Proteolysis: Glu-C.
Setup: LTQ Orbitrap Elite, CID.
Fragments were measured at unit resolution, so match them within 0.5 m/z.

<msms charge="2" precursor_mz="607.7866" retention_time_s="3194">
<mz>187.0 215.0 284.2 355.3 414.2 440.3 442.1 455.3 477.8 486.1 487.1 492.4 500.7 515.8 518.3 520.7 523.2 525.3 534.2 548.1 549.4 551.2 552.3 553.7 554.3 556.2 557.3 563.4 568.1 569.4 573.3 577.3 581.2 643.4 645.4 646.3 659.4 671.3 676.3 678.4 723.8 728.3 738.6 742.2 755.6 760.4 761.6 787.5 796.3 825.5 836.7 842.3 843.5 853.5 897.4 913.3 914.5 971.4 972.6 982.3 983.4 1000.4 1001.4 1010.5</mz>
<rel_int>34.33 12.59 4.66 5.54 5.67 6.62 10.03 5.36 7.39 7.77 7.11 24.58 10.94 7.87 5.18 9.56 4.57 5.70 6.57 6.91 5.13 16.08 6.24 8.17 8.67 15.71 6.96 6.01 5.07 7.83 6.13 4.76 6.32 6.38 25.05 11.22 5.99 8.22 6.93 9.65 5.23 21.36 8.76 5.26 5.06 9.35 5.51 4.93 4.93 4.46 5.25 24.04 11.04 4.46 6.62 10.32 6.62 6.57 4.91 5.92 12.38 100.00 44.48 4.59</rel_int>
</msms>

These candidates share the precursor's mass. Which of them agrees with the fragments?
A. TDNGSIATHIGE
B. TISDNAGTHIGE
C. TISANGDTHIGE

C (TISANGDTHIGE).

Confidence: very strong
Matched peaks: y10 at 1000.4; y10+i at 1001.4; a2 or y2-H2O at 187.0; y8 at 842.3; y7 at 728.3; y5 at 556.2; b2 at 215.0; y10-NH3 at 983.4; y8+i at 843.5; y10^2 at 500.7; y9 at 913.3; b8 at 760.4; y6 at 671.3; b9 at 897.4; b7 at 659.4; y10-H2O at 982.3; y4 at 455.3; b3-H2O at 284.2; b10 at 1010.5